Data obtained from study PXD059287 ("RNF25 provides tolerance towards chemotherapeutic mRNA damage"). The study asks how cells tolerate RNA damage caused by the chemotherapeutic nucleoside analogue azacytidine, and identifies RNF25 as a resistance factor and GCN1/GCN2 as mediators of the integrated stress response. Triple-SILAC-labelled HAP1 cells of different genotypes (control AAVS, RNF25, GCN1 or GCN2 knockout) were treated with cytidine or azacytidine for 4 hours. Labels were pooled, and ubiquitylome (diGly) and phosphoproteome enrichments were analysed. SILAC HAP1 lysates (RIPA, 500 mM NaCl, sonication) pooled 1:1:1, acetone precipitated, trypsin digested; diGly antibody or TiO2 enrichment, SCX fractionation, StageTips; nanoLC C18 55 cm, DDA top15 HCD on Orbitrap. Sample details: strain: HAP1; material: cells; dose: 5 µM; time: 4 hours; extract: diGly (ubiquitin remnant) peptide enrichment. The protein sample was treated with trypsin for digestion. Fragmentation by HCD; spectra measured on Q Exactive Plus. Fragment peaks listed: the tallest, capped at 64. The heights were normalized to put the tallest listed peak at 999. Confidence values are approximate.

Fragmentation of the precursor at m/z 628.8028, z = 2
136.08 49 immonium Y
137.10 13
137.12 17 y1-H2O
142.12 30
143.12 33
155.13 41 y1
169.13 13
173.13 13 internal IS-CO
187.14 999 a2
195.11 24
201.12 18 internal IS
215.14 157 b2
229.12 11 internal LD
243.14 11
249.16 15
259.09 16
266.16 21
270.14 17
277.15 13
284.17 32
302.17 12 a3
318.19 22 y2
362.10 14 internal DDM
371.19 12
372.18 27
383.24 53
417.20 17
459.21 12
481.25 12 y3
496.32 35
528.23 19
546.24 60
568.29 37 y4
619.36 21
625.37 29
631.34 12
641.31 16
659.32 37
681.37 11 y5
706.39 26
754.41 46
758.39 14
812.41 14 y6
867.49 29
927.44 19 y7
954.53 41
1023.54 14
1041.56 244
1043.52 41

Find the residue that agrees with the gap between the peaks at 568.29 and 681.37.
That is a gap of 113.08, so it matches leucine or isoleucine (L/I) (residue mass 113.08).

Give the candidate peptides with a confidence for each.
TLDDMISYYK(+8)
Reliability: 99%

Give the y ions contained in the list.
y1, y2, y3, y4, y5, y6 and y7.